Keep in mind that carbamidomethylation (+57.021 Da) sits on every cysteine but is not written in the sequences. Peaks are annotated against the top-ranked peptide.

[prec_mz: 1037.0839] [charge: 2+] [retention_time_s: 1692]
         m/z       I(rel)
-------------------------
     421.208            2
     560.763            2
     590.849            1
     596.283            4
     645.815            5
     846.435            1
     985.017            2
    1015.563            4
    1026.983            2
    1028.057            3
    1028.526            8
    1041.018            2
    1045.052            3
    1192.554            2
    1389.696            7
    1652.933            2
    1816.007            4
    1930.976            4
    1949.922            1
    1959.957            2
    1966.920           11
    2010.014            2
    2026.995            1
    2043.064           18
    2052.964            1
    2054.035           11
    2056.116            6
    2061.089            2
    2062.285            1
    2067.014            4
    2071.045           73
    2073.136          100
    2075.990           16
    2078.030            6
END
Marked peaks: 1652.93 [y17] | 1816.01 [y18 +Y] | 421.21 [b3 +EKY] | 846.44 [b7] | 1028.06 [precursor-H2O²⁺] | 2073.14 [precursor]
Match: EKYPSLQVIGGNVVTAAQAK (60%)
Measured neutral mass: 2072.153 Da

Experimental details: Organism(s): Mus musculus. The sample: material: bone marrow myeloma cells; treatment: immunoprecipitation with anti-YBX1 antibody; extract: YBX1 immunoprecipitate, in-gel trypsin digest. Digestion was done with trypsin. The instrument in this experiment was Q Exactive HF; ions were fragmented by CID.